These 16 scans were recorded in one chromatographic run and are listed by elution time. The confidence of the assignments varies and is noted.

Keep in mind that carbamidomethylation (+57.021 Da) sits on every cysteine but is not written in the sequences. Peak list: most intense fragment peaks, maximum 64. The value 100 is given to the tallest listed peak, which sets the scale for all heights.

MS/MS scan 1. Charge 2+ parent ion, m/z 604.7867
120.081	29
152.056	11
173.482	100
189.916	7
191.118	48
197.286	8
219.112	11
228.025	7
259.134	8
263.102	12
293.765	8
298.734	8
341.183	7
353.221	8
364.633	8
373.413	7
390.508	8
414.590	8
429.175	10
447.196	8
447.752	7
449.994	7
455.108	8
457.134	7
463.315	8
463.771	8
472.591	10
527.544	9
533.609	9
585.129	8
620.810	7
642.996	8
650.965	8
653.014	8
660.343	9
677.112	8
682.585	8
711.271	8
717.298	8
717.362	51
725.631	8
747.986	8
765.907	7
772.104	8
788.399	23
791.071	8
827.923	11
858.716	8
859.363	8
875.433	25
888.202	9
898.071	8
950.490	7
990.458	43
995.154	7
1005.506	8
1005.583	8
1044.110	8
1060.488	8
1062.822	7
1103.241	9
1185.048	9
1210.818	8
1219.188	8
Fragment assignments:
  120.081 Imm-F
  191.118 a2+
  219.112 b2+
  660.343 y6+
  717.362 y7+
  788.399 y8+
  875.433 y9+
  990.458 y10+
Sequence: AFDSAGNGQVSR
Posterior probability: 90%
Elemental formula: C49H77N17O19
Precursor error: +0.6 ppm
Bond coverage: 5 of 11
Taxon: Chlamydomonas reinhardtii
Residues the ladder does not order: A1-F2, N7-R12

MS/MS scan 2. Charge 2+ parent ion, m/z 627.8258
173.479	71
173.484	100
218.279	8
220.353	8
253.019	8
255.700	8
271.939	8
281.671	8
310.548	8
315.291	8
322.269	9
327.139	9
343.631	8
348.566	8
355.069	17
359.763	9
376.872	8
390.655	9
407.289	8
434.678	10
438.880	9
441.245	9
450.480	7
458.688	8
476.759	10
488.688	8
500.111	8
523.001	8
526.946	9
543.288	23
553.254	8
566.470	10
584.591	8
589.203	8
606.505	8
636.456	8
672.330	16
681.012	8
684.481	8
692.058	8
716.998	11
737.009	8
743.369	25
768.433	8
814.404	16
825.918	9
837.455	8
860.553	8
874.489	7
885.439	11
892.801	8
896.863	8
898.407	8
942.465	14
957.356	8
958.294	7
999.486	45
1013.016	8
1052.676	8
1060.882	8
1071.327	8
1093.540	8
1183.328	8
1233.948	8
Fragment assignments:
  441.245 b6+
  543.288 y5+
  672.330 y6+
  743.369 y7+
  814.404 y8+
  885.439 y9+
  942.465 y10+
  999.486 y11+
Sequence: AAIGGAAAEPAAER
Posterior probability: 99%
Elemental formula: C52H87N17O19
Precursor error: +0.5 ppm
Bond coverage: 7 of 13
Taxon: Chlamydomonas reinhardtii
Residues the ladder does not order: A1-I3, P10-R14

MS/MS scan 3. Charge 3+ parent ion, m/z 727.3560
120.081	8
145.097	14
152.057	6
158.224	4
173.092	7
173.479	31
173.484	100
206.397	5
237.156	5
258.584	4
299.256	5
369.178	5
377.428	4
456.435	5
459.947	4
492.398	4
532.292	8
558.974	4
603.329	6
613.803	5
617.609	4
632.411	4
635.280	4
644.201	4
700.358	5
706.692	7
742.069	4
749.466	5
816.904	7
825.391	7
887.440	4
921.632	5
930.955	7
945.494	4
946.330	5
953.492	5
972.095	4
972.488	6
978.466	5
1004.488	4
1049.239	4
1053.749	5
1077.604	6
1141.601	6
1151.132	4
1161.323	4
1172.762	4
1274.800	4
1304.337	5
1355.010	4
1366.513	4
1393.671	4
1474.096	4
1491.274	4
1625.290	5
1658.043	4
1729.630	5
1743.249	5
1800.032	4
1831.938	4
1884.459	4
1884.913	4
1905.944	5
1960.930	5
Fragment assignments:
  120.081 Imm-F
  145.097 a2+
  173.092 b2+
  532.292 y4+
  603.329 y5+
  749.466 y7-CH4SO+
  887.440 y17++
  930.955 y18++
  972.488 y19-CH4SO++
  1004.488 y19++
  1077.604 y11-CH4SO+
  1141.601 y11+
Sequence: TAFSAATHHDPSSGPLAPIM(+15.99)R
Posterior probability: 90%
Elemental formula: C94H146N28O30S
Precursor error: -0.9 ppm
Bond coverage: 6 of 20
Taxon: Chlamydomonas reinhardtii
Residues the ladder does not order: T1-A2, A5-D10, P11-L16, P18-R21

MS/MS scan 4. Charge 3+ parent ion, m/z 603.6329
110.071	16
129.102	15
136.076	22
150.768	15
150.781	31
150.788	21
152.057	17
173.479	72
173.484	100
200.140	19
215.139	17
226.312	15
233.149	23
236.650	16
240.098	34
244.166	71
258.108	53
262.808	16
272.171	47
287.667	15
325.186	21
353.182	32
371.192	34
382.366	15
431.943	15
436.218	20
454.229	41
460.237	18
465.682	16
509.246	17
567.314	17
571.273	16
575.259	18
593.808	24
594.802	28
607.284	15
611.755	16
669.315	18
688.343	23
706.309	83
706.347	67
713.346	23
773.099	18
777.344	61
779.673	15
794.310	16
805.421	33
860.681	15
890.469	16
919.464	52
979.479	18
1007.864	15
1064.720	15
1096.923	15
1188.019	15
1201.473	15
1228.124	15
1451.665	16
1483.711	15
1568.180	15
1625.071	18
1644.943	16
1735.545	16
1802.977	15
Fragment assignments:
  110.071 Imm-H
  129.102 y1-H2O+
  244.166 y2+
  460.237 b9++
  607.284 b6+
  688.343 b7-H2O+
  706.309 y6+
  706.347 b7+
  713.346 y7-CH4SO+
  777.344 y7+
  805.421 b8+
  919.464 b9+
Sequence: IHPDGSVVNLAEAM(+15.99)DPK
Posterior probability: 90%
Elemental formula: C77H125N21O27S
Precursor error: -0.3 ppm
Bond coverage: 7 of 16
Taxon: Chlamydomonas reinhardtii
Residues the ladder does not order: I1-S6, E12-D15, P16-K17

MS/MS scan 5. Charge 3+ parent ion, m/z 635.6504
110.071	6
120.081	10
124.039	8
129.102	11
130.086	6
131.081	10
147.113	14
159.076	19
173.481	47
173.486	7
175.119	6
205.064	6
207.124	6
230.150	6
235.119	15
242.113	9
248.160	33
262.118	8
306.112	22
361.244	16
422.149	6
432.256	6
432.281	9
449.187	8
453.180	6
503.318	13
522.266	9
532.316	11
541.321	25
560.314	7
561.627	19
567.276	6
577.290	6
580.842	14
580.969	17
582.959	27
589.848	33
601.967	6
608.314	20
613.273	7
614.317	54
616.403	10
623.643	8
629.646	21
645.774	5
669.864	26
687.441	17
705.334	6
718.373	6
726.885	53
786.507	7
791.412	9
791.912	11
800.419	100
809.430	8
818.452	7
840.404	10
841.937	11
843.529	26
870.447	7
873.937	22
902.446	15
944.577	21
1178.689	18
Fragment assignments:
  110.071 Imm-H
  120.081 Imm-F
  129.102 y1-H2O+
  130.086 y1-NH3+
  131.081 a2+
  147.113 y1+
  159.076 b2+
  205.064 int. GM(+15.99)
  207.124 int. PH-CO
  230.150 y2-H2O+
  235.119 int. PH
  242.113 b3-CH4SO+
  248.160 y2+
  262.118 int. FN
  306.112 b3+
  361.244 y3+
  422.149 int. FNC
  432.281 y4+
  453.180 b4+
  503.318 y5+
  532.316 y11-H2O++
  541.321 y11++
  580.842 y12-H2O++
  582.959 y16+++
  589.848 y12++
  601.967 y17+++
  614.317 precursor-CH4SO+++
  616.403 y6+
  629.646 precursor-H2O+++
  669.864 y13++
  687.441 y7+
  718.373 y14-NH3++
  726.885 y14++
  786.507 y8+
  791.412 y15-H2O++
  791.912 y15-NH3++
  800.419 y15++
  841.937 y16-CH4SO++
  843.529 y9+
  870.447 y17-CH4SO++
  873.937 y16++
  902.446 y17++
  944.577 y10+
  1178.689 y12+
Sequence: TGM(+15.99)FNCPHTGVALAALTK
Posterior probability: 99%
Elemental formula: C82H133N23O25S2
Precursor error: +0.5 ppm
Bond coverage: 17 of 17
Taxon: Chlamydomonas reinhardtii
Residues the ladder does not order: none

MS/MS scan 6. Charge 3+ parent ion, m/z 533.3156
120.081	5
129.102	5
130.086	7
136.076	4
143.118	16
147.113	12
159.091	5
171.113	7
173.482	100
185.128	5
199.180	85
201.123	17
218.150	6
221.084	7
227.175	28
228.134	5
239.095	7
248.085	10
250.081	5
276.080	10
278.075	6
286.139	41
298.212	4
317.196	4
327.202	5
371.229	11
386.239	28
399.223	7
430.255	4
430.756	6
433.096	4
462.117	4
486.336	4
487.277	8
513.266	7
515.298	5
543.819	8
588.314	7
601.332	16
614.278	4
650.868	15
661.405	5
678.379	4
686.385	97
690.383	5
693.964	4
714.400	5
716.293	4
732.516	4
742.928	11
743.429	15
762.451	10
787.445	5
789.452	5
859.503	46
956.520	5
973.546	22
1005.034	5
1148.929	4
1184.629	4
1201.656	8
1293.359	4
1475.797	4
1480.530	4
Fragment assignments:
  120.081 Imm-F
  129.102 y1-H2O+
  130.086 y1-NH3+
  143.118 int. AV-CO
  147.113 y1+
  171.113 int. AV
  185.128 int. IA
  199.180 a2+
  201.123 y2-NH3+
  218.150 y2+
  227.175 b2+
  228.134 int. IN
  286.139 int. AVD
  298.212 b3+
  327.202 int. PTK
  386.239 y4+
  399.223 int. IAVD
  430.255 y8++
  487.277 y9++
  543.819 y10++
  601.332 y11++
  650.868 y12++
  661.405 y6+
  686.385 y13++
  742.928 y14++
  743.429 y14++ 13C
  762.451 y7+
  859.503 y8+
  956.520 y9-NH3+
  973.546 y9+
  1184.629 y11-NH3+
  1201.656 y11+
Sequence: IIAVDINPTKFPAAK
Posterior probability: 99%
Elemental formula: C75H124N18O20
Precursor error: +0.7 ppm
Bond coverage: 12 of 14
Taxon: Chlamydomonas reinhardtii
Residues the ladder does not order: K10-F11, P12-A13

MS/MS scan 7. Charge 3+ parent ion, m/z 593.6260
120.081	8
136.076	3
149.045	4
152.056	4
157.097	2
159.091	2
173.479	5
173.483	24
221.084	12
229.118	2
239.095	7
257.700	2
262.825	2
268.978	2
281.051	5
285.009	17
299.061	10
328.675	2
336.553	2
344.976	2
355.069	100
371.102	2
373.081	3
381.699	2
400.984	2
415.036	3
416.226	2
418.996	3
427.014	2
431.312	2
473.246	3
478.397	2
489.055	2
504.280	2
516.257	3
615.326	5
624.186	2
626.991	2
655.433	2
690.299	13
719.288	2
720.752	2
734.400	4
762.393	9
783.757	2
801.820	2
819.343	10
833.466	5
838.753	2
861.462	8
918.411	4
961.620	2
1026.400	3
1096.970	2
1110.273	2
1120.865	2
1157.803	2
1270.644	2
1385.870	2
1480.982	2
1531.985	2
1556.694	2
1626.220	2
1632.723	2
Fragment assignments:
  120.081 Imm-F
  381.699 b6++
  416.226 y4+
  473.246 y5+
  516.257 b4+
  615.326 b5+
  690.299 y7+
  734.400 a6+
  762.393 b6+
  819.343 y8+
  833.466 a7+
  861.462 b7+
  918.411 y9+
Sequence: RFPDVFVVEGCGPSGR
Posterior probability: 99%
Elemental formula: C78H119N23O23S
Precursor error: -0.5 ppm
Bond coverage: 8 of 15
Taxon: Chlamydomonas reinhardtii
Residues the ladder does not order: R1-D4, G10-C11, P13-R16

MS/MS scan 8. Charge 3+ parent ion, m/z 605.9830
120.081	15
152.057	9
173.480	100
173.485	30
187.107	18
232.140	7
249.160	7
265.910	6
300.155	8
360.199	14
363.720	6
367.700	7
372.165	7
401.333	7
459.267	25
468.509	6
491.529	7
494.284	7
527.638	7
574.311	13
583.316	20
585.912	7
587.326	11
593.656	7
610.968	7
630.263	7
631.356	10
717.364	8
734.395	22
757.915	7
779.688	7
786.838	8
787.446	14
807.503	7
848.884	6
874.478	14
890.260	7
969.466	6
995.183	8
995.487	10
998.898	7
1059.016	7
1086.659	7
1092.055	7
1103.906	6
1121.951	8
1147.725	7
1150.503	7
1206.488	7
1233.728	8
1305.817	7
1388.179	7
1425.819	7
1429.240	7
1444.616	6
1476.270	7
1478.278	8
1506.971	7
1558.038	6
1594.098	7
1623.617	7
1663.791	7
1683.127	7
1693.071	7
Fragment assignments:
  120.081 Imm-F
  232.140 y2+
  300.155 b3+
  360.199 y3+
  367.700 y6++
  459.267 y4+
  587.326 y5+
  717.364 y6-NH3+
  734.395 y6+
  969.466 b9+
Sequence: ADLLQQNGEIFQVQGR
Posterior probability: 90%
Elemental formula: C78H126N24O26
Precursor error: -0.2 ppm
Bond coverage: 7 of 15
Residues the ladder does not order: A1-L3, L4-E9, G15-R16

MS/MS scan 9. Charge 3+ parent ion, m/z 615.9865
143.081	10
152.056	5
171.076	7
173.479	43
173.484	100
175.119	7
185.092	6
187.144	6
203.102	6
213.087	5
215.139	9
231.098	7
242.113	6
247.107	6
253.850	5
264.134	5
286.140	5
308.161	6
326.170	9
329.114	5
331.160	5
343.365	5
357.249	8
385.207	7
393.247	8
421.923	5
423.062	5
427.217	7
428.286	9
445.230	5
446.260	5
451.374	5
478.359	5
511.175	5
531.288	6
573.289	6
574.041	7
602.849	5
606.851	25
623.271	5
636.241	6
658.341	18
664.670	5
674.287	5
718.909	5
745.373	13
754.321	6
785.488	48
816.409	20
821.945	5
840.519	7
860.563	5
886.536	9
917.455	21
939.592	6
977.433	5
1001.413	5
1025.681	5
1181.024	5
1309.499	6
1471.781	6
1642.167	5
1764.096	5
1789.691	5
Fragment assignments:
  171.076 b2-H2O+
  242.113 b3-H2O+
  331.160 b4+
  446.260 y4+
  573.289 b6+
  658.341 y6+
  745.373 y7+
  816.409 b9+
  917.455 y9+
Sequence: STAAEIVSGLTASPDGIEK
Posterior probability: 90%
Elemental formula: C78H132N20O31
Precursor error: +0.5 ppm
Bond coverage: 7 of 18
Taxon: Chlamydomonas reinhardtii
Residues the ladder does not order: S1-A4, E5-I6, V7-G9, T11-A12, P14-D15, G16-K19

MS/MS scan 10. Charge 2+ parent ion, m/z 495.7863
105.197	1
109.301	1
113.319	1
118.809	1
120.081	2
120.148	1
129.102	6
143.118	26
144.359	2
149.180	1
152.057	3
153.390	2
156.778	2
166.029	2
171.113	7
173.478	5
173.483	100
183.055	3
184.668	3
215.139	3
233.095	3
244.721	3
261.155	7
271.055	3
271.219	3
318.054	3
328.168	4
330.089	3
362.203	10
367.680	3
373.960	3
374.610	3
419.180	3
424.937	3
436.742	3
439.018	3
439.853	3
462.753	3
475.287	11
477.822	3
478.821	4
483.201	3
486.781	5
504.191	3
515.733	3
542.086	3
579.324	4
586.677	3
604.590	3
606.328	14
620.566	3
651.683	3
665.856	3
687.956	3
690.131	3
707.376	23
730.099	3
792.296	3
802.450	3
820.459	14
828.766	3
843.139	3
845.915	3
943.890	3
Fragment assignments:
  129.102 y1-H2O+
  143.118 a2+
  171.113 b2+
  261.155 y2+
  362.203 y3+
  475.287 y4+
  486.781 precursor-H2O++
  606.328 y5+
  707.376 y6+
  802.450 y7-H2O+
  820.459 y7+
Sequence: GLLTMLTNK
Posterior probability: 99%
Elemental formula: C43H79N11O13S
Precursor error: +0.1 ppm
Bond coverage: 6 of 8
Taxon: Chlamydomonas reinhardtii
Residues the ladder does not order: G1-L2, N8-K9

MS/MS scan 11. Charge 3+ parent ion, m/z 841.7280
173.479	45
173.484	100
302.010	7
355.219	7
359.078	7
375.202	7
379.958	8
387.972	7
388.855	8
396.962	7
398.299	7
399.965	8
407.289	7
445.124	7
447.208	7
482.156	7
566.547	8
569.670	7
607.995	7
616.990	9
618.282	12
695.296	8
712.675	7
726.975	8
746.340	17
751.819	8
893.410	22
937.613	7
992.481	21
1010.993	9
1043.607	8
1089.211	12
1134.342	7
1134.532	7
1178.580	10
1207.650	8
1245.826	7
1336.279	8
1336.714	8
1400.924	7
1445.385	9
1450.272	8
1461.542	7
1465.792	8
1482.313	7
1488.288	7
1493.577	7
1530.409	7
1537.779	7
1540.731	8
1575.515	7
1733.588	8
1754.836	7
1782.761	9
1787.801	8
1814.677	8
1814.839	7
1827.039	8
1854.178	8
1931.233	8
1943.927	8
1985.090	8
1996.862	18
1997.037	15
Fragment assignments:
  447.208 y7++
  618.282 y5+
  746.340 y6+
  893.410 y7+
  992.481 y8+
  1178.580 y10+
Sequence: GLETTDGVMESPQSVVFQEAENR
Posterior probability: 60%
Competing matches: other (prob. 40%)

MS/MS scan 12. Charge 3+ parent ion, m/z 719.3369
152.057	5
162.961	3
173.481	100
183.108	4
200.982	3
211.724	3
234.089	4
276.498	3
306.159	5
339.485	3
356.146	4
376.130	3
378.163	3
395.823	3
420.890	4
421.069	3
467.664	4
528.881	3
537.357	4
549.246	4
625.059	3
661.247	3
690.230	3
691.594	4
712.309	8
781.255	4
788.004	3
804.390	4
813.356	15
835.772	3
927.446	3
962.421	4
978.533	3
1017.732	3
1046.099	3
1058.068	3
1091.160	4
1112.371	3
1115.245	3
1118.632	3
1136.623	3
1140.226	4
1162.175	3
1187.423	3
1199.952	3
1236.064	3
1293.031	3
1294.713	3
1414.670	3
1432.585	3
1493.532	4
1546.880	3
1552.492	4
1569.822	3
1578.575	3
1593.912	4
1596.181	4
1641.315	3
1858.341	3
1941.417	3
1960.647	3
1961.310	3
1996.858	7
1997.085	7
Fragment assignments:
  306.159 y2+
  549.246 y4+
  712.309 y5+
  804.390 b8+
  813.356 y6+
Sequence: LSQAAADFPEEALTYQDMR
Posterior probability: 90%
Elemental formula: C93H142N24O33S
Precursor error: -0.1 ppm
Bond coverage: 5 of 18
Taxon: Chlamydomonas reinhardtii
Residues the ladder does not order: L1-F8, P9-L13, Q16-D17, M18-R19

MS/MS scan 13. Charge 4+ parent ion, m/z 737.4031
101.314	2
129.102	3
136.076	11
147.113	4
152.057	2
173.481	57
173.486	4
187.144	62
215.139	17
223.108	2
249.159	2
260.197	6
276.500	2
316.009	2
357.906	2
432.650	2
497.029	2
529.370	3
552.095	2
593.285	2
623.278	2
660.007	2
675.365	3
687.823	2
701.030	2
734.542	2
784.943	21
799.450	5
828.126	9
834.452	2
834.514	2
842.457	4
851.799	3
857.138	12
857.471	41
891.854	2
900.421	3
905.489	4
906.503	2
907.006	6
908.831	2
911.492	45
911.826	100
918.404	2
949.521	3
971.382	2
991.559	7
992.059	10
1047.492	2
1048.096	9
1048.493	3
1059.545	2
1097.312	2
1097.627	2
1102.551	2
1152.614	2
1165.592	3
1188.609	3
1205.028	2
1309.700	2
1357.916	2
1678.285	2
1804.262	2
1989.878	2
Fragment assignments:
  129.102 y1-H2O+
  136.076 Imm-Y
  147.113 y1+
  187.144 a2+
  215.139 b2+
  260.197 y2+
  529.370 y5+
  784.943 y15++
  828.126 y24+++
  842.457 y16++
  857.138 y25+++
  906.503 y17++
  911.492 y26+++
  911.826 y26+++ 13C
  991.559 y19++
  992.059 y19++ 13C
  1048.096 y20++
  1097.627 y21++
Sequence: TLYSSSNVLGLKDPARPFPTGSELGVLK
Posterior probability: 90%
Elemental formula: C133H216N34O41
Precursor error: -1.0 ppm
Bond coverage: 12 of 27
Taxon: Chlamydomonas reinhardtii
Residues the ladder does not order: T1-L2, S5-N7, G10-L11, P14-E23, L24-V26

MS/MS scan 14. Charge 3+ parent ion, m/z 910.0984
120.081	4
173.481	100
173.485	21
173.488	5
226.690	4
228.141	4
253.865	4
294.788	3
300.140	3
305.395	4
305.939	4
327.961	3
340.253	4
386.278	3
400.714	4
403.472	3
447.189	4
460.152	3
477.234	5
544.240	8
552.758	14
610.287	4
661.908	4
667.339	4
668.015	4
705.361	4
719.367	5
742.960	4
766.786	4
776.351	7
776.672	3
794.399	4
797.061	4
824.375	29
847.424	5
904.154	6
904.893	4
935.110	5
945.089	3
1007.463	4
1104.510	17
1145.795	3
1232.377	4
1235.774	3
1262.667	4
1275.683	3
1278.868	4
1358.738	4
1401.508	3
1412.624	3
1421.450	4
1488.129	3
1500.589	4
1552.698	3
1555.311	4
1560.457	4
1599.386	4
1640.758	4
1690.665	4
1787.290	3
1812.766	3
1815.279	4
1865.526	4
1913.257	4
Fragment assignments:
  120.081 Imm-F
  447.189 int. PGYE
  477.234 b4+
  544.240 y10-NH3++
  552.758 y10++
  705.361 b6-H2O+
  719.367 y7+
  824.375 y15++
  847.424 y8+
  1007.463 y9+
  1104.510 y10+
Sequence: LSFEFVVVCPPGYEPCQSTVEGAR
Posterior probability: 90%
Elemental formula: C121H182N30O38S2
Precursor error: +2.2 ppm
Bond coverage: 6 of 23
Taxon: Chlamydomonas reinhardtii
Residues the ladder does not order: L1-E4, F5-C9, P10-E14, S18-R24

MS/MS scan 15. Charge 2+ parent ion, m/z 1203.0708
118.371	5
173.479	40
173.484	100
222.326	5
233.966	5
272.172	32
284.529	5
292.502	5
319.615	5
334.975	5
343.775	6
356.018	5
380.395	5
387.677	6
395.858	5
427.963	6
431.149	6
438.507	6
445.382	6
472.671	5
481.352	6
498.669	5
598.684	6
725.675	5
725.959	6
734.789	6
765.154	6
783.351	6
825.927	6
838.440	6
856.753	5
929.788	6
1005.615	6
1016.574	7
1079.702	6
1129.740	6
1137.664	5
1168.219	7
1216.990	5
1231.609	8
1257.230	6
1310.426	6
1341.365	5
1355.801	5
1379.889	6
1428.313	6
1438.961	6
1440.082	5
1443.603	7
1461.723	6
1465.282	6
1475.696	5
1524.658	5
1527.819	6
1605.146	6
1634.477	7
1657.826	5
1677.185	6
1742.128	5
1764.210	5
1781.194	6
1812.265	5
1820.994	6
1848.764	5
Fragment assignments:
  272.172 y2+
  1231.609 y12+
Sequence: VM(+15.99)DGIEEVDAVVCTLGGSVADPR
Posterior probability: 60%
Competing matches: other (prob. 40%)

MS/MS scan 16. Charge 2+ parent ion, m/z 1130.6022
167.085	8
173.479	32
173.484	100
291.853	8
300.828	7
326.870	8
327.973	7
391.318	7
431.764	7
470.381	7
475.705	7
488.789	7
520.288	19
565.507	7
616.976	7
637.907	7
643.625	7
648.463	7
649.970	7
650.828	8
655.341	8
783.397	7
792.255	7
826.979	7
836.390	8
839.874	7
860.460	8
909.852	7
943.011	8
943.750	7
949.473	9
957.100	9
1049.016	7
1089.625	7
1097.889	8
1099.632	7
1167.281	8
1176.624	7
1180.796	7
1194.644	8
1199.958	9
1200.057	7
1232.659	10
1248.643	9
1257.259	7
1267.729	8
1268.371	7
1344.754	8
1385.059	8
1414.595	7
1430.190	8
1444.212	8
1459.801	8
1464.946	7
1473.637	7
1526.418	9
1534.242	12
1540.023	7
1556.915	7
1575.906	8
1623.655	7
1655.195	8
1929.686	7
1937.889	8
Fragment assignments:
  520.288 y4+
  655.341 b7-H2O+
  783.397 b8-H2O+
  836.390 y8+
  949.473 y9+
  1459.801 y14+
Sequence: AGTTLTQQLVGQLISGGDPTFR
Posterior probability: 60%
Competing matches: other (prob. 40%)

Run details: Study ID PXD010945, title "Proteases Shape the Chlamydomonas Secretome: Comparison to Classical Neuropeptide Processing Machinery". The sample was prepared from Chlamydomonas reinhardtii. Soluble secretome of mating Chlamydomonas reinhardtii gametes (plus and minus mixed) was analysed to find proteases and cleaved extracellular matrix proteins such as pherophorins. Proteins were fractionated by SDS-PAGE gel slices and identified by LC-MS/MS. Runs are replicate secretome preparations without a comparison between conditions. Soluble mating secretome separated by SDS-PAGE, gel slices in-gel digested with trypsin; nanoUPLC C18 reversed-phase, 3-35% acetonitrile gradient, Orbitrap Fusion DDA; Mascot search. Experimental condition: material: soluble secretome of mating gametes; extract: SDS-PAGE gel slice, tryptic digest. Protease used: trypsin. Fragmentation was carried out by HCD, with Orbitrap Fusion as the instrument.